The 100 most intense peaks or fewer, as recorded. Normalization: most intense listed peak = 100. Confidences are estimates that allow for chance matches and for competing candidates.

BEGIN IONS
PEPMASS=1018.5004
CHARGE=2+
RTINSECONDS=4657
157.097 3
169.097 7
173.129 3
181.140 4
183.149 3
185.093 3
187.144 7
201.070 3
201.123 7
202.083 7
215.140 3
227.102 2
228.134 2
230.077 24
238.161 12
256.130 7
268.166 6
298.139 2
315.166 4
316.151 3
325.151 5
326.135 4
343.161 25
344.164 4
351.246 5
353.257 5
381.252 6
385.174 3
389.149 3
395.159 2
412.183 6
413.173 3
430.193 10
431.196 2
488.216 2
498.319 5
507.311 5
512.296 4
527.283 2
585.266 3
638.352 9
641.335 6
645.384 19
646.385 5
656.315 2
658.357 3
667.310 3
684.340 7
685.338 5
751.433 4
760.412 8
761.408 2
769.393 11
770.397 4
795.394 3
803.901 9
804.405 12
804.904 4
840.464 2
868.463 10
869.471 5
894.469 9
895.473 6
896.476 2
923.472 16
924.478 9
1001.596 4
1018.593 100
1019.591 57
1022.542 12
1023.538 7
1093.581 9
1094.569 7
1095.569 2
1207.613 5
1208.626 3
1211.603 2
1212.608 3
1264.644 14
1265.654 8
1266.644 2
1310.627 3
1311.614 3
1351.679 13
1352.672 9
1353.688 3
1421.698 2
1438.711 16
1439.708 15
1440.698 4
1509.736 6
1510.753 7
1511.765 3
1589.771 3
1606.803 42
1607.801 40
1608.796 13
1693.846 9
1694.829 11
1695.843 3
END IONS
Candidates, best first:
#1 NDLSPASSGNAVYDFFIGR[Label:13C(6)] (99%)
Molecular formula: C84[13C]6H132N24O30
Error: +5.9 ppm
Share of listed intensity explained: 57%
Bonds covered: 17 of 18
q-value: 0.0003
Source protein: Delta(14)-sterol reductase LBR (LBR, Q14739)
Location: 354-372
Species: Homo sapiens
Identified fragments: y15 1606.803, y15 isotope 1607.801, b3 343.161, b2 230.077, y5 645.384, y13 1438.711, y7 923.472, y13 isotope 1439.708, y11 1264.644, y15 2nd isotope 1608.796, y12 1351.679, y15++ isotope 804.405, y2 238.161, y8 1022.542, b4 430.193, y15++ 803.901, y12 isotope 1352.672, y16 1693.846, y7 isotope 924.478, y9 1093.581, y11 isotope 1265.654, y6 760.412, internal SPA 256.130, internal PA 169.097, a2 202.083, internal LS 201.123, y8 isotope 1023.538, y14 isotope 1510.753, y14 1509.736, b4-H2O 412.183, y10 1207.613, y5 isotope 646.385, b3-H2O 325.151, y3 351.246, y4 498.319, y1 181.140, a3 315.166, b3 isotope 344.164, b3-NH3 326.135, y15++ 2nd isotope 804.904, y15-NH3 1589.771, y10 isotope 1208.626, b7-H2O 667.310, y15-NH3++ 795.394, internal SP 185.093, internal LS-CO 173.129, internal DLS 316.151, b4-NH3 413.173, internal SP-CO 157.097, y14 2nd isotope 1511.765, internal DLS-H2O 298.139, y13-NH3 1421.698, b4 isotope 431.196

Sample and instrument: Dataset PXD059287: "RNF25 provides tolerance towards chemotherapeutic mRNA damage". The sample was obtained from Homo sapiens. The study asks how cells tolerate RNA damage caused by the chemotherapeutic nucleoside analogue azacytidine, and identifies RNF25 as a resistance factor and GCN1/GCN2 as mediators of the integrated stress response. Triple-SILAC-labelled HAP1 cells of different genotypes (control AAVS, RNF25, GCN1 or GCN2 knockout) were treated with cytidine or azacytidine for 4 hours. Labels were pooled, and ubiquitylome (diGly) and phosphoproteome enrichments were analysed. Sample conditions: strain: HAP1; material: cells; dose: 5 µM; time: 4 hours; extract: diGly (ubiquitin remnant) peptide enrichment. The proteins had been digested by trypsin. Instrument and fragmentation method: Q Exactive Plus, HCD.